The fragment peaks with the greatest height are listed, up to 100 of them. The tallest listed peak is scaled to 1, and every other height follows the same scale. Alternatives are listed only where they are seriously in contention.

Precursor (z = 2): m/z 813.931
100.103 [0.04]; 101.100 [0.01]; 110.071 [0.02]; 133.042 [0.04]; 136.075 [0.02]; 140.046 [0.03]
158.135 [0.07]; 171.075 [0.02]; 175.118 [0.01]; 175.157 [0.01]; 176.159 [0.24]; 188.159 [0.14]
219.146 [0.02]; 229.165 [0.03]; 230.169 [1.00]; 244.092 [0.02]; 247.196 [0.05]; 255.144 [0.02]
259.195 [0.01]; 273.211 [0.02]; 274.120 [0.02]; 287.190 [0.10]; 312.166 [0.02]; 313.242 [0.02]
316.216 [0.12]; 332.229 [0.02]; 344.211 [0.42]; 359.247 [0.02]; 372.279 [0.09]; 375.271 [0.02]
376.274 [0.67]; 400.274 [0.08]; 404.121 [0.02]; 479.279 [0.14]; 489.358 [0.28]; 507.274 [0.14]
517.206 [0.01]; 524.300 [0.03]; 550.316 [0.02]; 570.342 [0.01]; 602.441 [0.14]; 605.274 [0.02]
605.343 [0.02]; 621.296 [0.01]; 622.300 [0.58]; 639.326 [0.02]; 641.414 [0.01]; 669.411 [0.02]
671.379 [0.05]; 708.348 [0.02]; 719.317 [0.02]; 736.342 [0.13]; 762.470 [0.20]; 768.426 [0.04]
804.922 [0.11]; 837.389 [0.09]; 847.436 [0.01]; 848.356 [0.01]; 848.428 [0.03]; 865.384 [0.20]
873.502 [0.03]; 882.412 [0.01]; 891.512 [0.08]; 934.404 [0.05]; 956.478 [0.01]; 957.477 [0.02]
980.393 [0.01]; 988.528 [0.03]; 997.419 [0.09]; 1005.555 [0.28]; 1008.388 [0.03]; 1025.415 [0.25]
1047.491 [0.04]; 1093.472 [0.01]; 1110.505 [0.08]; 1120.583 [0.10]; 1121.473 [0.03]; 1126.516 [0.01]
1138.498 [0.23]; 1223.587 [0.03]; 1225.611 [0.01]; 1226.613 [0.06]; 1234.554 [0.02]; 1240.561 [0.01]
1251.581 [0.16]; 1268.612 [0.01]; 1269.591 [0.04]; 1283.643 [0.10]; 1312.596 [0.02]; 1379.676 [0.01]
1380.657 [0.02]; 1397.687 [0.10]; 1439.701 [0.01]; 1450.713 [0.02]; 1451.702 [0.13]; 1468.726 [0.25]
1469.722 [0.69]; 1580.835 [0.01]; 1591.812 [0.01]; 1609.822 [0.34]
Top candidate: [TMT6plex]-NYDNEC[Carbamidomethyl]LLK[TMT6plex], firm, 99%
Matched intensity: 64%; Bond coverage: 8 of 8; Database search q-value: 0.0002; Measured neutral mass: 1625.847 Da; Order taken from the database: none
Assigned peaks: {"133.042": "C(cam) immonium", "136.075": "Y immonium", "230.169": "intact tag", "244.092": "NE internal", "274.120": "C[Carbamidomethyl]L internal", "316.216": "a1", "344.211": "b1", "359.247": "y1-NH3", "376.274": "y1", "404.121": "NEC[Carbamidomethyl] internal", "479.279": "a2", "489.358": "y2", "507.274": "b2", "517.206": "NEC[Carbamidomethyl]L internal", "602.441": "y3", "605.274": "b3-NH3", "622.300": "b3", "708.348": "a4", "719.317": "b4-NH3", "736.342": "b4", "762.470": "y4", "804.922": "precursor-H2O++", "837.389": "a5", "848.356": "b5-NH3", "865.384": "b5", "873.502": "y5-H2O", "891.512": "y5", "988.528": "y6-NH3", "997.419": "a6", "1005.555": "y6", "1008.388": "b6-NH3", "1025.415": "b6", "1110.505": "a7", "1120.583": "y7", "1121.473": "b7-NH3", "1138.498": "b7", "1223.587": "a8", "1234.554": "b8-NH3", "1251.581": "b8", "1283.643": "y8"}

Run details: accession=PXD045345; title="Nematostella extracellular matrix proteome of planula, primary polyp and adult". This sample is of Nematostella vectensis origin. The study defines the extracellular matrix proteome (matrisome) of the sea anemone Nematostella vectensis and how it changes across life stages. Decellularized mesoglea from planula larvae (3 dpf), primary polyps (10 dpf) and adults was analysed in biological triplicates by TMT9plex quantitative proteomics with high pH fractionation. Protein cleavage by trypsin. MS instrument: Q Exactive.